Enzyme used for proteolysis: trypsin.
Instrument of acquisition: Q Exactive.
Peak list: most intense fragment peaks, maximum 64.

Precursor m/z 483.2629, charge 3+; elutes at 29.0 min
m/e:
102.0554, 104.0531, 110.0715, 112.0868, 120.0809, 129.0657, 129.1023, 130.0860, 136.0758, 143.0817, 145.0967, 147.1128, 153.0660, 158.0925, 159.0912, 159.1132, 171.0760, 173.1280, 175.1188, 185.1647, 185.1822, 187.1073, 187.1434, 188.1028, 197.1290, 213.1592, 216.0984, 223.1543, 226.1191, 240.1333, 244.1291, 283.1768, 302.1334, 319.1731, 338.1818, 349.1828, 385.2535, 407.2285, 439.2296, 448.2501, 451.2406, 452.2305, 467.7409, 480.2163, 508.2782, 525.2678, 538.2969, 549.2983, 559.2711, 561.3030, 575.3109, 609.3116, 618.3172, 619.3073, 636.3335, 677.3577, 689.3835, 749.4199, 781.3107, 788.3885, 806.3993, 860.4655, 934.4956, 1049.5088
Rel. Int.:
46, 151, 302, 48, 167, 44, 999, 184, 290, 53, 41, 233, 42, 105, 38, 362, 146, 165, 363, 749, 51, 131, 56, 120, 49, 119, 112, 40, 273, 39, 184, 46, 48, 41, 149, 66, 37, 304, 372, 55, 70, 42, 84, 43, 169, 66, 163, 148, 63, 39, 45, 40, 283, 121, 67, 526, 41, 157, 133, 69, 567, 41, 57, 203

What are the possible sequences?
1. VISVDKEGATVSSR | firm

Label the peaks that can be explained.
102.0554 → E immonium
112.0868 → R-17 immonium
158.0925 → y1-17
175.1188 → y1
185.1647 → a2
213.1592 → b2
302.1334 → internal SVD
349.1828 → y3
448.2501 → y4
525.2678 → y10^2+
549.2983 → y5
609.3116 → y12-18^2+
618.3172 → y12^2+
677.3577 → y7
788.3885 → y8-18
806.3993 → y8
934.4956 → y9